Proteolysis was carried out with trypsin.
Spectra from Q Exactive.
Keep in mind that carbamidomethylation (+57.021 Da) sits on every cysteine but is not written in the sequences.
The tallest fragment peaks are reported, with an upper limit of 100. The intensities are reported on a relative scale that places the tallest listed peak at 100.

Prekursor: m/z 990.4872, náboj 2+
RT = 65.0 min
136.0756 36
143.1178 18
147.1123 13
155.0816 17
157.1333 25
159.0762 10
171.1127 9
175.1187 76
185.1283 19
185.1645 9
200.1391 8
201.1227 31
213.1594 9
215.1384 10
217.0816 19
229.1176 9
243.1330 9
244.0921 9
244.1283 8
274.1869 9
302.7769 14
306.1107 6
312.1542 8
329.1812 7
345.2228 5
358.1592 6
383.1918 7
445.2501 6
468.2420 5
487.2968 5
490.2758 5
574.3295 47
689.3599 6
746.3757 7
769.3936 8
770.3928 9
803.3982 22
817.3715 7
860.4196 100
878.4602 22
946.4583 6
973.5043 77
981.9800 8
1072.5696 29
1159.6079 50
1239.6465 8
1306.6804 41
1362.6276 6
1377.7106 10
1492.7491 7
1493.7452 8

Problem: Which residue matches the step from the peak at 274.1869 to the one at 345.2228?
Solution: The gap is 71.0359, which matches alanine (A), residue mass 71.0371.

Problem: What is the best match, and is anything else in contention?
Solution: AISESDAFSVIGGGDSAAAVR
Match probability: 99%

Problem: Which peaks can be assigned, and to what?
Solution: 175.1187 -> y(1) +R; 274.1869 -> y(2) +V; 345.2228 -> y(3) +A; 487.2968 -> y(5) +AA; 574.3295 -> y(6) +S; 689.3599 -> y(7) +D; 746.3757 -> y(8) +G; 803.3982 -> y(9) +G; 860.4196 -> y(10) +G; 973.5043 -> y(11) +I; 1072.5696 -> y(12) +V; 1159.6079 -> y(13) +S; 1306.6804 -> y(14) +F; 1377.7106 -> y(15) +A; 1492.7491 -> y(16) +D; 185.1283 -> b(2) +AI; 946.4583 -> y(20)-NH3^2; 383.1918 -> b(4)-H2O; 157.1333 -> a(2); 981.9800 -> precursor-NH3^2; 143.1178 -> int IG-CO; 159.0762 -> int SA; 171.1127 -> int IG; 185.1645 -> int VI-CO; 201.1227 -> int IS; 213.1594 -> int VI; 217.0816 -> int SE; 1493.7452 -> y(16) M+1